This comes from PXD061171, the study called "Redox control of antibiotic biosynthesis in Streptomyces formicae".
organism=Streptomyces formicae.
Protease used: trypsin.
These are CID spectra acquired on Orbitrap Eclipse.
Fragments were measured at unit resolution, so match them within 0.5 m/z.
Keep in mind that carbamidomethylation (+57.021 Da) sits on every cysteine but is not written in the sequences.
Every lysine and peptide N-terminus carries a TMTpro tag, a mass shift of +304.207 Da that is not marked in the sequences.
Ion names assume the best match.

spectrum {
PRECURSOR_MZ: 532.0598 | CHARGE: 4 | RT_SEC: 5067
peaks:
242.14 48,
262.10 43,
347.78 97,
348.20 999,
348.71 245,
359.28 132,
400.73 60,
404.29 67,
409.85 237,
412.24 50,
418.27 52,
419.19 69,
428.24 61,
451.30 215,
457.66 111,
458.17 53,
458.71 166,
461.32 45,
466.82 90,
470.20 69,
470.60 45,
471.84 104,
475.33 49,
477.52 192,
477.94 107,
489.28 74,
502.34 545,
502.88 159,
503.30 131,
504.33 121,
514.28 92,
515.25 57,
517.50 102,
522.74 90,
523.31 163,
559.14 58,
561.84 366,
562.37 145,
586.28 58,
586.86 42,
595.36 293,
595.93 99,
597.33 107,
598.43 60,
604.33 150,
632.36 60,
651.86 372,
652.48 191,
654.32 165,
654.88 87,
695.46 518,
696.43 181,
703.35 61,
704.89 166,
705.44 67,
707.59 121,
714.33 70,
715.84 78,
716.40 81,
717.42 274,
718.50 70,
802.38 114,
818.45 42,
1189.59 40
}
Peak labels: y3^2+ 348.20, b5^2+ 409.85, y4^2+ 412.24, b1 418.27, y1 451.30, b7^2+ 502.34, y7^2+ 561.84, b9^2+ 595.36, y8^2+ 597.33, b3 604.33, b10^2+ 651.86, y9^2+ 654.32, y3 695.46, y3 iso1 696.43, y10^2+ 704.89, b11^2+ 715.84, b4 717.42, b4 iso1 718.50, b5 818.45, b9 1189.59
Candidate sequences:
1. IDAITNAGEIQPFK (prob. 0.99)
Precursor error: +1.2 ppm | Share of listed intensity explained: 54% | Cleavages seen: 10 of 13 | Protein: Putative penicillin acylase (KY5_1558c, A0A291Q500) | Position in protein: 260-273 | Protein's organism: Streptomyces formicae | Observed mass: 2124.210 Da | Order not shown by the fragments: D2-A3, G8-E9, P12-F13